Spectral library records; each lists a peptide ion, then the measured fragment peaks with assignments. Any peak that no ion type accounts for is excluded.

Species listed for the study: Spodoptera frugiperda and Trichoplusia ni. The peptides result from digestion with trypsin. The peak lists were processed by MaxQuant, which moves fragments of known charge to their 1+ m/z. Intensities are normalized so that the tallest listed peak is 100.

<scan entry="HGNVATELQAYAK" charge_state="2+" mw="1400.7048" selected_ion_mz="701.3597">
<MZ>129.102 130.087 136.076 147.113 195.088 218.150 291.120 309.131 380.204 381.213 408.200 452.252 479.239 511.256 580.285 709.331 822.412 923.486 950.471 994.521 1021.504 1093.601 1207.620 1264.642</MZ>
<i>22 15 52 48 100 41 38 46 20 34 55 22 23 13 16 86 53 42 91 74 86 33 40 83</i>
<assignment>"y1-H2O" "y1-NH3" "Imm-Y" "y1" "b2" "y2" "b3-H2O" "b3" "a4" "y3" "b4" "y4" "b5" "b10^2+" "b6" "b7" "b8" "y8" "b9" "y9" "b10" "y10" "y11" "y12"</assignment>
</scan>
Chance of being right: 99%

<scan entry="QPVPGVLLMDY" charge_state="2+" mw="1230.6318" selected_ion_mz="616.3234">
<MZ>136.076 182.081 217.138 219.080 226.118 245.131 247.075 254.150 279.099 297.107 325.188 360.160 367.236 462.231 480.317 560.313 561.306 673.401 691.413 786.493 804.497 1032.559</MZ>
<i>61 100 38 9 12 12 36 17 14 98 42 21 40 18 38 16 55 65 78 36 41 28</i>
<assignment>"Imm-Y" "y1" "internal-LM-CO" "internal-MD-CO" "b2" "internal-LM" "internal-MD" "internal-VPG" "y2-H2O" "y2" "b3" "internal-LMD" "internal-PGVL" "b5-NH3" "internal-PGVLL" "b6-H2O" "b6-NH3" "b7-H2O" "b7" "b8-H2O" "b8" "b10-H2O"</assignment>
</scan>
Chance of being right: 99%

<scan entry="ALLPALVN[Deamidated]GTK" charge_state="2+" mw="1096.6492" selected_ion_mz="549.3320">
<MZ>129.102 130.086 141.103 147.113 157.134 169.097 185.129 282.181 298.212 305.182 420.210 457.269 496.279 519.277 632.366 782.446 800.452</MZ>
<i>2 1 2 2 15 5 29 6 2 6 13 5 7 6 11 3 100</i>
<assignment>"y1-H2O" "y1-NH3" "internal-PA-CO" "y1" "a2" "internal-PA" "b2" "internal-LPA" "b3" "y3" "y4" "y9^2+" "internal-PALVN[Deamidated]" "y5" "y6" "y8-H2O" "y8"</assignment>
</scan>
Chance of being right: 99%

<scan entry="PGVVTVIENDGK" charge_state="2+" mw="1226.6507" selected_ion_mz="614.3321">
<MZ>129.102 147.113 155.081 204.135 254.151 325.223 353.220 433.207 675.328 774.408 875.452 974.515 1130.621</MZ>
<i>19 13 87 12 98 15 24 12 41 15 100 63 37</i>
<assignment>"y1-H2O" "y1" "b2" "y2" "b3" "a4" "b4" "y4" "y6" "y7" "y8" "y9" "y11"</assignment>
</scan>
Chance of being right: 99%

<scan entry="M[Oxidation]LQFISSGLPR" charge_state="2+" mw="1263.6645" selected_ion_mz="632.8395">
<MZ>120.081 175.118 197.128 233.132 242.149 255.145 261.127 272.170 325.187 371.174 372.154 389.184 442.277 493.776 512.280 519.233 529.309 536.257 598.331 616.342 729.426 876.495 986.553 987.531 1004.555 1117.630</MZ>
<i>28 2 2 42 1 7 16 10 9 1 1 34 6 5 1 6 13 7 1 68 52 100 3 15 66 12</i>
<assignment>"Imm-F" "y1" "b2-CH4SO" "a2" "internal-LQ" "y2-NH3" "b2" "y2" "b3-CH4SO" "b3-H2O" "b3-NH3" "b3" "y4" "y9-H2O^2+" "y5-NH3" "b4-NH3" "y5" "b4" "y6-H2O" "y6" "y7" "y8" "y9-H2O" "y9-NH3" "y9" "y10"</assignment>
</scan>
Chance of being right: 99%